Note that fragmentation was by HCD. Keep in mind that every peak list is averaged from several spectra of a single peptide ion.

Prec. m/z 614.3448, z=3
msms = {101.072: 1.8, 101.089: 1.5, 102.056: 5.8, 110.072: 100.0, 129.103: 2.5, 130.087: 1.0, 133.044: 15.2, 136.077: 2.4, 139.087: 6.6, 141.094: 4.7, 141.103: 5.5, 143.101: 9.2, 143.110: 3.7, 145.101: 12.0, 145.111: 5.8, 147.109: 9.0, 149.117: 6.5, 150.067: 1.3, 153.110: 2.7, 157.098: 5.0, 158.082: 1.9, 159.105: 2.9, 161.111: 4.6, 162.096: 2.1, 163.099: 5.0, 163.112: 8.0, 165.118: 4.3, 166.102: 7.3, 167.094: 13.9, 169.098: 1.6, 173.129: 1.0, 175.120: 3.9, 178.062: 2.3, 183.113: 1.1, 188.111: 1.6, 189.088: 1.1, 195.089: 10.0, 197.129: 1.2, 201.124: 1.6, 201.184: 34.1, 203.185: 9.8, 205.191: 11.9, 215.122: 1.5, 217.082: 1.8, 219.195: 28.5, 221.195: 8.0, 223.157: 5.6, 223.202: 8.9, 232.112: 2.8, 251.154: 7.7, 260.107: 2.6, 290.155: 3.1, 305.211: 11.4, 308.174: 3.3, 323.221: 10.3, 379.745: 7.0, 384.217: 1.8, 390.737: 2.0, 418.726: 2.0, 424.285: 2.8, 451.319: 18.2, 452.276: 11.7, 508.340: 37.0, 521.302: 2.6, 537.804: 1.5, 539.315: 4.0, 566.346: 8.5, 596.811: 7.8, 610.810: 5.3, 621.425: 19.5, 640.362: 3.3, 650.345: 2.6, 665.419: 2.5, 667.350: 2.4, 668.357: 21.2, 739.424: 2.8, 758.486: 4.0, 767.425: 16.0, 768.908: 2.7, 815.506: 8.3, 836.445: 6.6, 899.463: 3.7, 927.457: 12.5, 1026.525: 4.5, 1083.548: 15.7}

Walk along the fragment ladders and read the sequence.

Precursor (3+) at m/z 614.3448: neutral mass 1840.013 Da.

For the y series, read from the C-terminus and start from water plus a proton (19.018):
y1 451.319: +432.301 = K(+304.21)
y2 508.340: +57.021 = G
y3 621.425: +113.085 = L/I
y4 758.486: +137.061 = H
y5 815.506: +57.020 = G
Last y ion to MH+: 1025.51 = unidentified residues

b ladder as read from the N-terminus, with a proton (1.007) as the base:
b2 539.315: +538.308 = possibly A + Y, or F + S, or H + P, after taking off the terminal +304.21 (order not shown)
b3 668.357: +129.042 = E
b4 767.425: +99.068 = V
b ion 927.457: +160.032 = possibly C + G (order not shown)
b ion 1026.525: +99.068 = V
b ion 1083.548: +57.023 = G

These steps get as far as (538.308 Da)EV(160.032 Da)VGHLGK[iTRAQ8plex], leaving the gaps open. Mass does not tell L from I, so L stands for either.

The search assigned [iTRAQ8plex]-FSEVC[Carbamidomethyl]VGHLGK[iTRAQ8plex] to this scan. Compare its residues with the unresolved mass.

[iTRAQ8plex]-FS weighs 538.306, for the gap of 538.308.
C[Carbamidomethyl] weighs 160.031, for the gap of 160.032.
Whole peptide: calculated 1840.013 Da, measured 1840.013.

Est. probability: 99%
Ions assigned: 110.072 -> immonium H, 508.340 -> y2, 668.357 -> b3, 621.425 -> y3, 451.319 -> y1, 767.425 -> b4, 1083.548 -> b7, 133.044 -> immonium C(cam), 167.094 -> internal-GH-28, 927.457 -> b5, 305.211 -> tag ion, 195.089 -> internal-GH, 815.506 -> y5, 251.154 -> internal-HL, 379.745 -> y4^2, 102.056 -> immonium E, 223.157 -> internal-HL-28, 610.810 -> b8^2, 157.098 -> internal-VG, 1026.525 -> b6, 758.486 -> y4, 539.315 -> b2, 899.463 -> a5, 640.362 -> a3, 308.174 -> internal-GHL, 739.424 -> a4, 232.112 -> internal-VC[Carbamidomethyl]-28, 424.285 -> a1, 260.107 -> internal-VC[Carbamidomethyl], 650.345 -> b3-18, 521.302 -> b2-18, 129.103 -> internal-VG-28, 667.350 -> b9^2, 217.082 -> internal-SE, 537.804 -> y7^2, 189.088 -> internal-SE-28